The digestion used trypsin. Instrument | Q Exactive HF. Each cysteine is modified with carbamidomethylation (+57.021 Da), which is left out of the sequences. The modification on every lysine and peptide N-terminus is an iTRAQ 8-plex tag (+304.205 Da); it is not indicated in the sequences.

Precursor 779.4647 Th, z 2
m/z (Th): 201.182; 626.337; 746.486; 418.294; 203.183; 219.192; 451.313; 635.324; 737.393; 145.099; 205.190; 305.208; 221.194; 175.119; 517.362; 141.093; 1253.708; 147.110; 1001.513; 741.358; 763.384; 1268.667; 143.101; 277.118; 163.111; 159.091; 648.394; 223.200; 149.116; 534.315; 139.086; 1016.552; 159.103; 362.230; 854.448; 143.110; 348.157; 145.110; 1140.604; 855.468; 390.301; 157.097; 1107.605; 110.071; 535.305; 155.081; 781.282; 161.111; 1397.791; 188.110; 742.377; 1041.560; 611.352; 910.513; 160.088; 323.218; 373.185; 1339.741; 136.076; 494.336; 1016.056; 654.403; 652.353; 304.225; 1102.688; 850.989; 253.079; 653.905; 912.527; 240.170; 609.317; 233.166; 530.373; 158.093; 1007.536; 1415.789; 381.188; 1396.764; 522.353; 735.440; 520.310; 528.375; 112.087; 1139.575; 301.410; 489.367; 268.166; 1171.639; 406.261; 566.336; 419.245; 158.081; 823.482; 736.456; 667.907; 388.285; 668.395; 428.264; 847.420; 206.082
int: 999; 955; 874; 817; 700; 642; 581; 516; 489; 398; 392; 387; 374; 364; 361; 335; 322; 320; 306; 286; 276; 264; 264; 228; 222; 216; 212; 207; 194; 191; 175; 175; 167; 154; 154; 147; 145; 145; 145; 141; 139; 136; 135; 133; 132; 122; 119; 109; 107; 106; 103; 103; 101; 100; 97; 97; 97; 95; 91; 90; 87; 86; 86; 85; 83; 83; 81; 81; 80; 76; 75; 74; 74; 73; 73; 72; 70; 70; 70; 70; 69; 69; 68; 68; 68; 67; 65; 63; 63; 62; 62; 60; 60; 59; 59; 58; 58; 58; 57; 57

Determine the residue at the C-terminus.
It is lysine (K).

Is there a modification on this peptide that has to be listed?
No, none to report.

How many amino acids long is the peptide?
A total of 9 residues.

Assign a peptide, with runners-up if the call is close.
LVMSSGLDK
Match confidence: high, 99%

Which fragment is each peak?
a1+ 390.301 | b1+ 418.294 | y1+ 451.313 | a2+ 489.367 | b2+ 517.362 | y2+ 566.336 | b3+ 648.394 | b4+ 735.440 | y4+ 736.456 | y5+ 823.482 | y6+ 910.513 | y7+ 1041.560 | b8+ 1107.605 | y8+ 1140.604